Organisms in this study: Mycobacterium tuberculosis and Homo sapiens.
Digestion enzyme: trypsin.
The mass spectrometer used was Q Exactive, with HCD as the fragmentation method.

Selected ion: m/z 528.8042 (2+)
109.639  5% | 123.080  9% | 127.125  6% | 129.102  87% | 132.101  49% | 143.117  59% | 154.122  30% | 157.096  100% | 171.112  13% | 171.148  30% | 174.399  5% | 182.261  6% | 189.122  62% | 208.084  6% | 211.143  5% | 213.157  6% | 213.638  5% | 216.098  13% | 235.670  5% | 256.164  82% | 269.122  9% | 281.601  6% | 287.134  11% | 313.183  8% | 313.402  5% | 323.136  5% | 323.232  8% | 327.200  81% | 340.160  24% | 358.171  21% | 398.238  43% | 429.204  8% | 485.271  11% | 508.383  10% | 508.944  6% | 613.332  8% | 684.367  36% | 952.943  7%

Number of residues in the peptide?
Residues: 11.

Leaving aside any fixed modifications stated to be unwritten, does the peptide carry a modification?
Yes. Reportable: carbamylation on the N-terminus.

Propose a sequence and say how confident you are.
(+43.01)-LVAASQAALGL
Match confidence: 0.90
Other candidates: -

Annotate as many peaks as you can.
* 157.10 = b1
* 129.10 = a1
* 256.16 = b2
* 327.20 = b3
* 189.12 = y2
* 132.10 = y1
* 398.24 = b4
* 684.37 = b7
* 358.17 = int(AASQ)
* 216.10 = int(SQ)
* 171.11 = y2-H2O
* 287.13 = int(ASQ)
* 485.27 = b5
* 269.12 = int(ASQ-H2O)
* 313.18 = int(AALG)
* 613.33 = b6